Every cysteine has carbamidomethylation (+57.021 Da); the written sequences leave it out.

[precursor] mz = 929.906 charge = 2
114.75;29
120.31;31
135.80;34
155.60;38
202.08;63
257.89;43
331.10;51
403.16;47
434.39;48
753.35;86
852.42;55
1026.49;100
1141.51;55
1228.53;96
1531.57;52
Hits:
- SNNSDLSDSSVSENTFR: 90%
PTMs: none; Calculated mass: 1857.7977 Da; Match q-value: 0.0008
Ions assigned: 753.35 (y6) | 852.42 (y7) | 1026.49 (y9) | 1141.51 (y10) | 1228.53 (y11) | 202.08 (b2) | 403.16 (b4)

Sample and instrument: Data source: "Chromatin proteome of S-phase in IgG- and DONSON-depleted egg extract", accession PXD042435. Sample species: Xenopus laevis. Sample details: material: egg extract replicating chromatin; fraction: band 07. Protein cleavage by trypsin. For these measurements the instrument was Orbitrap Fusion Lumos.